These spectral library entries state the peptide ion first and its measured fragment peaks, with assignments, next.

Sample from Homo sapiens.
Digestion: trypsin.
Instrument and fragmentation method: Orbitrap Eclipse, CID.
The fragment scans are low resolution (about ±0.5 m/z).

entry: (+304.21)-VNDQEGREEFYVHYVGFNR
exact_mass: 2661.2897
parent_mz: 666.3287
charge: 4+
masses: [273.2, 301.2, 382.2, 404.4, 436.3, 447.0, 447.9, 451.4, 476.3, 493.3, 494.3, 495.7, 496.7, 504.2, 552.4, 553.8, 554.4, 575.4, 577.8, 582.6, 592.3, 593.4, 594.4, 608.4, 616.4, 617.4, 622.3, 624.9, 627.7, 630.8, 633.4, 634.4, 635.6, 637.0, 638.2, 639.3, 645.8, 648.6, 651.1, 651.9, 652.7, 677.8, 681.4, 682.1, 691.4, 715.2, 716.2, 724.4, 738.4, 739.1, 741.2, 743.4, 755.4, 756.4, 757.4, 774.4, 783.3, 792.4, 812.1, 822.7, 823.6, 828.2, 829.2, 830.8, 835.2, 836.4, 837.0, 838.6, 844.6, 845.8, 872.2, 873.0, 876.6, 877.7, 878.6, 885.9, 886.5, 888.0, 890.5, 892.5, 893.4, 894.4, 918.8, 919.7, 920.9, 921.9, 954.8, 955.6, 991.6, 992.6, 1130.4, 1131.1, 1138.5, 1139.6]
heights: [1, 3, 1, 1, 2, 20, 2, 3, 1, 19, 6, 1, 2, 2, 1, 9, 4, 2, 1, 3, 44, 14, 2, 1, 15, 3, 4, 1, 8, 2, 13, 4, 1, 42, 2, 1, 1, 1, 2, 3, 1, 2, 6, 8, 17, 2, 1, 10, 2, 2, 2, 5, 75, 22, 3, 1, 1, 2, 1, 4, 1, 2, 1, 6, 10, 35, 61, 1, 1, 2, 5, 1, 1, 3, 1, 40, 100, 1, 3, 13, 9, 2, 2, 3, 4, 2, 5, 1, 1, 1, 2, 1, 2, 1]
assignment: [null, null, null, null, "y(3)", "y(7)²⁺", null, null, null, "y(4)", "y(4) 13C", null, null, null, null, null, null, null, null, null, "y(5)", "y(5) 13C", null, null, "b(3)-NH3", "b(3)-NH3 13C", null, null, null, null, "b(3)", "b(3) 13C", null, "b(13)³⁺", null, null, null, null, null, null, null, null, "b(9)²⁺", null, "b(14)³⁺", null, null, "b(15)³⁺", null, null, null, null, "y(6)", "y(6) 13C", null, null, null, null, null, null, null, null, null, null, null, "b(11)²⁺", null, null, null, null, null, null, null, null, null, "b(12)²⁺", null, null, "b(5)", "y(7)", "y(7) 13C", null, null, null, null, null, null, null, null, null, null, null, null, null]
P(correct): 0.99

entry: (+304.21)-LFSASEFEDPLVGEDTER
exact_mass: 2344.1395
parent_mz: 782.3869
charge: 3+
masses: [392.2, 396.8, 418.3, 425.3, 436.1, 451.4, 461.2, 475.1, 476.4, 508.3, 517.3, 520.3, 536.4, 543.8, 550.5, 565.5, 580.5, 584.2, 599.2, 608.4, 610.3, 643.2, 649.6, 651.2, 652.4, 656.7, 660.6, 665.7, 666.4, 667.4, 675.5, 680.6, 686.8, 688.3, 704.0, 705.5, 706.4, 707.3, 708.5, 714.5, 715.5, 716.8, 720.4, 723.5, 725.4, 726.3, 728.7, 729.5, 736.3, 740.3, 741.5, 746.8, 750.4, 751.8, 752.9, 754.5, 759.4, 760.6, 761.9, 764.6, 771.1, 791.5, 805.4, 806.4, 810.6, 811.7, 820.5, 836.7, 837.7, 849.0, 852.5, 870.4, 887.1, 892.7, 913.2, 915.1, 917.6, 918.5, 937.9, 939.6, 971.6, 976.5, 991.0, 1015.5, 1016.5, 1028.7, 1059.6, 1077.0, 1078.9, 1086.6, 1092.9, 1095.1, 1130.6, 1215.7, 1259.6, 1260.8, 1312.6, 1330.7, 1331.8, 1406.7]
heights: [7, 5, 4, 4, 4, 10, 7, 3, 5, 23, 4, 12, 4, 9, 4, 15, 4, 4, 4, 15, 6, 6, 23, 4, 4, 12, 8, 7, 7, 4, 4, 3, 4, 8, 10, 6, 100, 12, 4, 50, 4, 5, 4, 14, 5, 4, 3, 5, 9, 3, 3, 5, 12, 8, 7, 5, 5, 4, 8, 21, 20, 4, 19, 4, 6, 6, 52, 6, 4, 11, 7, 7, 3, 6, 6, 26, 4, 6, 5, 33, 6, 5, 7, 29, 6, 6, 4, 4, 7, 5, 4, 5, 19, 15, 6, 4, 8, 35, 7, 5]
assignment: [null, null, "b(1)", null, null, null, null, null, null, "y(9)²⁺", null, "y(4)", null, "b(7)²⁺", null, "b(2)", null, null, null, "b(8)²⁺", null, null, null, null, "b(3)", null, null, null, null, null, null, null, null, "y(6)-H2O", "y(12)²⁺", null, "y(6)", "y(6) 13C", null, "b(10)²⁺", null, null, null, "b(4)", null, null, null, null, null, null, null, null, null, null, null, null, null, null, null, null, "b(11)²⁺", null, "y(7)", "y(7) 13C", "b(5)", null, "b(12)²⁺", null, null, "b(13)²⁺", null, null, null, null, null, null, null, "y(8)", null, "b(6)", null, null, null, "y(9)", "y(9) 13C", null, null, null, null, "b(7)", null, null, "y(10)", "b(8)", "y(11)", null, "b(9)-H2O", "b(9)", "b(9) 13C", "y(12)"]
P(correct): 0.99

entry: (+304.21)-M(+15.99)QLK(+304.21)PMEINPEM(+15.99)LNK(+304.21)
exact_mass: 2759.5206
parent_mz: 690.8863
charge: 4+
masses: [358.3, 374.2, 375.2, 388.3, 404.4, 413.2, 451.4, 452.3, 471.2, 487.3, 488.3, 494.4, 508.6, 517.6, 518.4, 526.3, 527.0, 531.6, 534.8, 543.6, 548.3, 563.3, 564.0, 564.6, 565.4, 566.4, 575.1, 580.4, 583.3, 584.3, 585.3, 586.3, 591.3, 601.3, 602.4, 603.3, 618.2, 639.3, 640.4, 658.9, 661.5, 664.6, 665.5, 669.4, 670.5, 672.9, 675.1, 676.4, 677.4, 678.5, 679.7, 682.0, 717.7, 727.2, 732.9, 742.1, 761.6, 770.8, 789.8, 797.9, 798.7, 799.8, 807.1, 808.3, 809.7, 810.3, 811.4, 818.4, 819.1, 823.3, 824.2, 825.5, 826.5, 846.8, 855.7, 863.7, 954.7, 955.8, 956.8, 958.3, 959.3, 968.5, 969.1, 1042.0, 1042.6, 1051.7, 1098.8]
heights: [2, 7, 2, 2, 2, 5, 13, 2, 1, 2, 1, 1, 3, 8, 2, 26, 6, 2, 1, 1, 3, 43, 9, 1, 23, 4, 1, 1, 5, 1, 3, 1, 1, 3, 1, 1, 1, 2, 5, 2, 2, 2, 1, 2, 5, 1, 6, 1, 3, 13, 2, 2, 1, 1, 2, 6, 1, 1, 1, 1, 23, 1, 1, 2, 2, 2, 3, 5, 3, 1, 2, 7, 2, 3, 100, 1, 1, 3, 1, 5, 2, 8, 8, 4, 4, 2, 1]
assignment: [null, null, null, null, null, null, "y(1)", null, null, null, null, null, null, null, null, "y(6)²⁺", null, null, null, null, "y(2)-NH3", "b(4)²⁺ or b(2)-NH3", null, null, "y(2)", "y(2) 13C", null, null, "y(7)²⁺", null, null, null, null, null, null, null, null, null, null, null, "y(3)-NH3", null, null, null, null, null, null, null, null, "y(3)", "y(3) 13C", null, null, null, null, "b(7)²⁺", null, null, null, null, "b(8)²⁺", null, null, null, null, null, null, "y(11)²⁺", null, null, null, "y(4)", "y(4) 13C", null, "b(9)²⁺", null, null, null, null, null, null, "b(11)²⁺", null, null, null, null, null]
P(correct): 0.98